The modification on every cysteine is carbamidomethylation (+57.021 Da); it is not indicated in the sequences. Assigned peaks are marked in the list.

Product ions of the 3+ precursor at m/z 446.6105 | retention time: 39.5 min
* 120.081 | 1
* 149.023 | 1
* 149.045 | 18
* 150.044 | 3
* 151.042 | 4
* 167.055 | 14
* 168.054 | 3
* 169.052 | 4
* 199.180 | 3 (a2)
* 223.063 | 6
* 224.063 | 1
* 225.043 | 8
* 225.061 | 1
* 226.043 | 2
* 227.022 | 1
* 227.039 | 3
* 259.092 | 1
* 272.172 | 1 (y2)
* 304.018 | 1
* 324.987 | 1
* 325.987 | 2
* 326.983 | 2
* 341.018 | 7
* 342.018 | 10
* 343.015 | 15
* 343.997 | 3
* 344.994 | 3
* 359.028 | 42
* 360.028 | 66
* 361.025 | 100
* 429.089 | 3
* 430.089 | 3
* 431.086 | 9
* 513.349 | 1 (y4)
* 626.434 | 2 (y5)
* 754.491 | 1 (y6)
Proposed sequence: LLEEVQLLKPR
Match confidence: strong
PTMs: none
Elemental formula: C61H108N16O17
Matched intensity: 2%
Backbone bonds with an ion: 4 of 10
Source protein: NACHT, LRR and PYD domains-containing protein 5 (NLRP5, P59047)
Residues the ladder does not order: L1-V5, L8-K9, P10-R11

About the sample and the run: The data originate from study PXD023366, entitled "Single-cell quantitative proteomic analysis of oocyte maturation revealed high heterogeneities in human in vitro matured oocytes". Organism: Homo sapiens. Conditions of this sample: material: oocyte (single cell); time: metaphase II; treatment: in vitro maturation. Cleaved with trypsin. Mass spectrometer Q Exactive HF, fragmentation HCD.